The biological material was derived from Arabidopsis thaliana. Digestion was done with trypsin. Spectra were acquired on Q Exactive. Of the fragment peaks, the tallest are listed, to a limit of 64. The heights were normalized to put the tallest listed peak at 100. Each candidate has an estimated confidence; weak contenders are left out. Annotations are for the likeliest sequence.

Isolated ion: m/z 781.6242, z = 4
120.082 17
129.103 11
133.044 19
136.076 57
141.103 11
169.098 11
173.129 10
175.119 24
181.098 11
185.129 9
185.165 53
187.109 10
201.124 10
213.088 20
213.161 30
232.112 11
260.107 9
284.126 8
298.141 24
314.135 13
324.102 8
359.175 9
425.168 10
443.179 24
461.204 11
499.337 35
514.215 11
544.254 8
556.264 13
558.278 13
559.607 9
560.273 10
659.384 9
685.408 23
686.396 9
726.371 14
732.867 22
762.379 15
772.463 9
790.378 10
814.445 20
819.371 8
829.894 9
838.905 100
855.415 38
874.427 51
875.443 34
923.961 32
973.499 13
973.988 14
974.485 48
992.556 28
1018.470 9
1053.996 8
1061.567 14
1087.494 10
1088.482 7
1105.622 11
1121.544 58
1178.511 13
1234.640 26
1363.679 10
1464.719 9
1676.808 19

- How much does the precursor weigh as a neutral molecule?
  3122.468 Da, obtained as 4 × (m/z − 1.00728).

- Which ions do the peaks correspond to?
  y1+ 175.12
y4+ 499.34
y6+ 685.41
y7+ 814.45
y8+ 974.49
y9+ 1121.54
y10+ 1234.64
y11+ 1363.68
y12+ 1464.72
y12++ 732.87
y13++ 790.38
y14+ 1676.81
y14++ 838.91
y14+++ 559.61
y15++ 874.43
y16++ 923.96
y17++ 973.50
b2+ 213.16
b5+ 558.28
b7+ 726.37
b8+ 855.42
b9+ 1018.47
b10+ 1178.51
y14-H2O++ 829.89
a2+ 185.17
internal PA-CO 141.10
internal PA 169.10
internal DP 213.09
internal C[Carbamidomethyl]V-CO 232.11
internal C[Carbamidomethyl]V 260.11
internal DPA 284.13
internal PAE 298.14
internal TDP 314.14
internal YC[Carbamidomethyl] 324.10
internal C[Carbamidomethyl]VV 359.18
internal ETDP 443.18
internal PAEY 461.20
internal PDTEI 556.26
Imm-F 120.08
Imm-C(cam) 133.04
Imm-Y 136.08

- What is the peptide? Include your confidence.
  VIETDPAEYC[Carbamidomethyl]VVAPDTEIFC[Carbamidomethyl]EGEPVKR - almost certain

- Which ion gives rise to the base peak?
  m/z 838.905 = y14++; the last 14 residues (PDTEIFCEGEPVKR), charge 2+.

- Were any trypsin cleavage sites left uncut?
  It contains 1, located after K26.

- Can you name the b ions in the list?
  b2, b5, b7, b8, b9 and b10.

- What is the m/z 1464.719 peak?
  Peak m/z 1464.719 -> y12+: the last 12 residues (TEIFCEGEPVKR), charge 1+.